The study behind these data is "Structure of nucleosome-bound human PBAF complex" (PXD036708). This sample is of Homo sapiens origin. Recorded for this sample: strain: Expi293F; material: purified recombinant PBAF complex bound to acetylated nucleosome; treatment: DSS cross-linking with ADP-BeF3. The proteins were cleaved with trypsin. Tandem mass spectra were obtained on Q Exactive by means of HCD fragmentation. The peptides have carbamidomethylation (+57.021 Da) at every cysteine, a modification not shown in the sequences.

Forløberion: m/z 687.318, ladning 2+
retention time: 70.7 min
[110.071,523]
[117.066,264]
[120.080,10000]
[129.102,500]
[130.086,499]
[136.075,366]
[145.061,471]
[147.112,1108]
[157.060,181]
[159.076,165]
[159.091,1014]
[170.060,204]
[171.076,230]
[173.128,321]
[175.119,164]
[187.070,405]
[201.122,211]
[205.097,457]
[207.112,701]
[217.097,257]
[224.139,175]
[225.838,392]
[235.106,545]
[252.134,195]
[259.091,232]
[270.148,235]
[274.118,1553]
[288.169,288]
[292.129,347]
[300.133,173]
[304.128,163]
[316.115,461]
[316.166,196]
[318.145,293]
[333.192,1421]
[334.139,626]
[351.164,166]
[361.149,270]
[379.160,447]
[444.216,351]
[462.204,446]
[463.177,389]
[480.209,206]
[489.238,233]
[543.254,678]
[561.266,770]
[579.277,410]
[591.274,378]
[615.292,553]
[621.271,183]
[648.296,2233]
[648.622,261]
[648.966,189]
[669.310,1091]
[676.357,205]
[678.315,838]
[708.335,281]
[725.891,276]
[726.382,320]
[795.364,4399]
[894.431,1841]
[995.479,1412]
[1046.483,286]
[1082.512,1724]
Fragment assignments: 147.112 -> y1; 333.192 -> y2; 591.274 -> y4; 648.296 -> y5; 795.364 -> y6; 894.431 -> y7; 995.479 -> y8; 1082.512 -> y9; 615.292 -> y10++; 145.061 -> b2; 292.129 -> b3; 379.160 -> b4; 480.209 -> b5; 579.277 -> b6; 129.102 -> y1-H2O; 130.086 -> y1-NH3; 316.166 -> y2-NH3; 489.238 -> y8-H2O++; 274.118 -> b3-H2O; 361.149 -> b4-H2O; 561.266 -> b6-H2O; 708.335 -> b7-H2O; 117.066 -> a2; 351.164 -> a4; 678.315 -> parent-H2O++; 159.076 -> internal-GE-CO; 173.128 -> internal-TV-CO; 187.070 -> internal-GE; 201.122 -> internal-TV; 205.097 -> internal-FG; 207.112 -> internal-SF-CO; 217.097 -> internal-SF-H2O; 235.106 -> internal-SF; 259.091 -> internal-EE; 316.115 -> internal-GEE; 334.139 -> internal-FGE; 120.080 -> imm(F); 159.091 -> imm(W)
Proposed sequence: GSFSTVFGEEWK [very high]
Elemental formula: C64H88N14O20 | Matched intensity: 82% | Backbone bonds with an ion: 9 of 11 | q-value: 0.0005 | From protein: AT-rich interactive domain-containing protein 2 (ARID2, Q68CP9) | Protein's organism: Homo sapiens | Observed mass: 1372.621 Da